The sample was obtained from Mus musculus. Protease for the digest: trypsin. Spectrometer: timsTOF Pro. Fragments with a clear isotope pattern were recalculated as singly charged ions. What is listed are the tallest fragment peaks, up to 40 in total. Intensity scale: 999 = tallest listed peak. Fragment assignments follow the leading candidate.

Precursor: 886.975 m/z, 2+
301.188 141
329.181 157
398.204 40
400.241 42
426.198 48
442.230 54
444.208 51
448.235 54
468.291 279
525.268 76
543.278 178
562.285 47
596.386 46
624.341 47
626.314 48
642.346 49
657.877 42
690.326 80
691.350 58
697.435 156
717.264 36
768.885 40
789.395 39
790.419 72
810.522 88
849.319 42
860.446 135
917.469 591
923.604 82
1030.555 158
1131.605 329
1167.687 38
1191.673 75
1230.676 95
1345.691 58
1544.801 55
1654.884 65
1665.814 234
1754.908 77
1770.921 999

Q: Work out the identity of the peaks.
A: y4 448.235; y5 +N 562.285; y8 +AVQ 860.446; y9 +G 917.469; y10 +L 1030.555; y11 +T 1131.605; y12 +V 1230.676; y13 +D 1345.691; b4 329.181; b6 +VD 543.278; b7 +V 642.346; b6-H2O 525.268; b7-H2O 624.341; a4 301.188

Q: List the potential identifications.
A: VTGAVDVTLGAVQNSVDK
Match probability: 0.99

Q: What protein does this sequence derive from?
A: Perilipin-3 (Plin3, Q9DBG5), residues 151 to 168.

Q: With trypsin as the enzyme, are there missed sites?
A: None present.

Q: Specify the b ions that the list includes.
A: b4, b6 and b7.